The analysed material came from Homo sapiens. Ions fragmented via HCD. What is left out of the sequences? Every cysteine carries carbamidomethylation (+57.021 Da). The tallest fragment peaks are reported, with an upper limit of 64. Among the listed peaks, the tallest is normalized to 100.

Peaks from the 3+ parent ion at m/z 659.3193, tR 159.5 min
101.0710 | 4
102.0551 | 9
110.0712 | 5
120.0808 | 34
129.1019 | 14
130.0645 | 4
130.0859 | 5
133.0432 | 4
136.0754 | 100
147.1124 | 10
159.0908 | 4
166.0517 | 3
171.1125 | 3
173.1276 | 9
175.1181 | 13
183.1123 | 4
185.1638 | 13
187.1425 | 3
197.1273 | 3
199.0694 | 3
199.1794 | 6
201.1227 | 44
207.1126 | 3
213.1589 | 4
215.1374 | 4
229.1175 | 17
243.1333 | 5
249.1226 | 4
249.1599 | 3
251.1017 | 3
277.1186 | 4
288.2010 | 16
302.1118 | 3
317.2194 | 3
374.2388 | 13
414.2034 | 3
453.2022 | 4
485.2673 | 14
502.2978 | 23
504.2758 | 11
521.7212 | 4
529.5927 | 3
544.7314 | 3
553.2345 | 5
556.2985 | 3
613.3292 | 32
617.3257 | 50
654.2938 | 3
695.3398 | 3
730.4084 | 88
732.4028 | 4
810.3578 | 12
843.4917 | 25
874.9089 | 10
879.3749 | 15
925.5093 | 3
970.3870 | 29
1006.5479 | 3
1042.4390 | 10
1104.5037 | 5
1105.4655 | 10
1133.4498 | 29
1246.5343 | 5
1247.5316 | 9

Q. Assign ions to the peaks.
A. 147.11: y1 +K | 317.22: y3 +GL | 374.24: y4 +G | 502.30: y5 +Q | 617.33: y6 +D | 730.41: y7 +L | 843.49: y8 +I | 1006.55: y9 +Y | 229.12: b2 +DL | 695.34: b6 | 810.36: b7 +D | 970.39: b8 +C | 1133.45: b9 +Y | 1246.53: b10 +I | 129.10: y1-H2O | 130.09: y1-NH3 | 485.27: y5-NH3 | 201.12: a2 | 1105.47: a9 | 171.11: GL internal | 101.07: imm Q | 102.06: imm E | 110.07: imm H | 133.04: imm C(cam) | 136.08: imm Y

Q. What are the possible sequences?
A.
1. DLLSHEDCYILDQGGLK 99%

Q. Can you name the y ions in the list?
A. y1, y3, y4, y5, y6, y7, y8 and y9.

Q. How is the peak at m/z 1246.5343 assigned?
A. m/z 1246.5343 is identified as b10, representing the first 10 residues (DLLSHEDCYI), charge 1+.

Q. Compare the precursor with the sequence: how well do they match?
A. Calculated m/z: 659.3192; error: +0.2 ppm.

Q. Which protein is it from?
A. Villin-1 (VIL1, P09327), residues 278 to 294.